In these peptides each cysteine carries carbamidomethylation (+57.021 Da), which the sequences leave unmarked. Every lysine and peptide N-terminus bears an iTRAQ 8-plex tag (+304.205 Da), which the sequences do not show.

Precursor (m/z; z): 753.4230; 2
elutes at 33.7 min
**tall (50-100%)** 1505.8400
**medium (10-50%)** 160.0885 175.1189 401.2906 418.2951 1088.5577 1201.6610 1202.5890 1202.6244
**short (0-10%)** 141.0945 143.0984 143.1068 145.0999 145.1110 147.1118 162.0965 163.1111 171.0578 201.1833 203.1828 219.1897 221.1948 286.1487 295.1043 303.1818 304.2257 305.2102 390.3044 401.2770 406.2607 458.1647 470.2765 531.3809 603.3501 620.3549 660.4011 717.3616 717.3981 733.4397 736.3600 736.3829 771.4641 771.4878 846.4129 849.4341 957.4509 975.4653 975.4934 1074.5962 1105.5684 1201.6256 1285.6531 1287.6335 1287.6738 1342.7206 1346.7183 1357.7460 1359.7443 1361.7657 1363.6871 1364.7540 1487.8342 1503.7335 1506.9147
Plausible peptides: {"ILEENSDLIR": "near certain"}
Calculated monoisotopic mass: 1504.8404 Da
Mass error: -5.9 ppm
Intensity explained: 49%
Source protein: Elongation factor-like GTPase 1 (Efl1, Q8C0D5)
Taxon: Mus musculus
Observed mass: 1504.831 Da
Residues the ladder does not order: S6-D7
Ions assigned: 175.12 y1; 305.21 cleaved tag; 390.30 a1; 401.29 y3; 418.30 b1; 531.38 b2; 603.35 y5; 717.40 y6; 771.46 b4-H2O; 957.45 y8-H2O; 975.47 y8; 1088.56 y9; 1105.57 b7; 1201.63 b8-NH3; 1505.84 prec

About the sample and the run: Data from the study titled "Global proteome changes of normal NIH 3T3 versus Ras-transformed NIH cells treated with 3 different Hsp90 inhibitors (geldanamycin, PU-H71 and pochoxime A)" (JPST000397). The biological source of the sample is Mus musculus. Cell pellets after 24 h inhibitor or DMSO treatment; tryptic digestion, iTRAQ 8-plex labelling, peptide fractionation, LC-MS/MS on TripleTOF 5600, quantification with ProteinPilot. Sample details: material: cultured fibroblast cells; time: 24 h treatment; medium: DMEM with 10% fetal bovine serum; mixed in run: normal NIH-3T3 and Ras-transformed NIH-3T3 cells treated with vehicle (DMSO), geldanamycin, PU-H71 or pochoxime A. Cleavage enzyme: trypsin. These spectra were measured on TripleTOF 5600.